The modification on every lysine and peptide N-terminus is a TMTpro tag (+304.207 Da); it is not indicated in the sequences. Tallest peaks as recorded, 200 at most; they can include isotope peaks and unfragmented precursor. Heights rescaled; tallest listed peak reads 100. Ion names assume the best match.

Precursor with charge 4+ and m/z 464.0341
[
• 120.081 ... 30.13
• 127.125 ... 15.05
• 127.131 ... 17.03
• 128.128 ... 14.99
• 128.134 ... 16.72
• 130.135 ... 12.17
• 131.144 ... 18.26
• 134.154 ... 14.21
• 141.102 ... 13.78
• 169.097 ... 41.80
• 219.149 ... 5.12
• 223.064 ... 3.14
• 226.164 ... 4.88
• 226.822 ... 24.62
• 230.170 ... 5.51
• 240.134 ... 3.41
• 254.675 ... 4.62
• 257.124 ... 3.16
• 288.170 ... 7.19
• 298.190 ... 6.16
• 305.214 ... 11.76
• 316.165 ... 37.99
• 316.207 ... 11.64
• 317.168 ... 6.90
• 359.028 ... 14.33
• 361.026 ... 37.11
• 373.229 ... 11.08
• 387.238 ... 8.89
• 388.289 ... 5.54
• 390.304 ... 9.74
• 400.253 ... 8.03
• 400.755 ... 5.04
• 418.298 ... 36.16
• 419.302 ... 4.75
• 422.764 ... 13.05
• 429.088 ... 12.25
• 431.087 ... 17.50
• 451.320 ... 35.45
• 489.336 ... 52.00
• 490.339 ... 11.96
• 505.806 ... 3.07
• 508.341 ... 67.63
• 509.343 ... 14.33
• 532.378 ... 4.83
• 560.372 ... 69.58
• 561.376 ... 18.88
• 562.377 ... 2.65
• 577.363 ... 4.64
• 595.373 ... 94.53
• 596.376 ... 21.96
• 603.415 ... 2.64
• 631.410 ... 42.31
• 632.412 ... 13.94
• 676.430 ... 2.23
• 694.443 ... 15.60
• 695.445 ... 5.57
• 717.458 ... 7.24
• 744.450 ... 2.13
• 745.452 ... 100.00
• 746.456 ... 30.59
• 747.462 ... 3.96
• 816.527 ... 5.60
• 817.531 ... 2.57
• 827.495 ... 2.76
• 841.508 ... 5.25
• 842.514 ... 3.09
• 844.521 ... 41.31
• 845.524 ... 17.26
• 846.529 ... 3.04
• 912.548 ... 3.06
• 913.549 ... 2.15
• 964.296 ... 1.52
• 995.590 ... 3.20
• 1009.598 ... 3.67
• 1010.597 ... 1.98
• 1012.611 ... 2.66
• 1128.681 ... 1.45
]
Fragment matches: 451.32 (y_1), 226.16 (y_1(2+)), 508.34 (y_2), 254.68 (y_2(2+)), 595.37 (y_3), 298.19 (y_3(2+)), 694.44 (y_4), 841.51 (y_5), 912.55 (y_6), 1009.60 (y_7), 418.30 (b_1), 489.34 (b_2), 560.37 (b_3), 631.41 (b_4), 745.45 (b_5), 844.52 (b_6), 1012.61 (b_8), 577.36 (y_3-H2O), 676.43 (y_4-H2O), 827.50 (b_6-NH3), 995.59 (b_8-NH3), 390.30 (a_1), 532.38 (a_3), 603.42 (a_4), 717.46 (a_5), 816.53 (a_6), 141.10 (internal PA-CO), 169.10 (internal PA), 257.12 (internal AAN), 316.17 (internal PAF), 120.08 (F immonium), 305.21 (cleaved tag), 127.13 (reporter), 127.13 (reporter), 128.13 (reporter), 128.13 (reporter), 130.14 (reporter), 131.14 (reporter), 134.15 (reporter), 317.17 (internal PAF+i), 419.30 (b_1+i), 490.34 (b_2+i), 509.34 (y_2+i), 561.38 (b_3+i), 562.38 (b_3+2i), 596.38 (y_3+i), 632.41 (b_4+i), 695.45 (y_4+i), 746.46 (b_5+i), 747.46 (b_5+2i), 817.53 (a_6+i), 842.51 (y_5+i), 845.52 (b_6+i), 846.53 (b_6+2i), 913.55 (y_6+i), 1010.60 (y_7+i)
Match: IAAANVPAFVSGK
Confidence in the match: 99%
Theoretical neutral mass: 1852.1068 Da
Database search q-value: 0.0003
Residues whose order the peaks leave open: none

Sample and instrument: For digestion, trypsin was used. MS instrument: Orbitrap Fusion Lumos.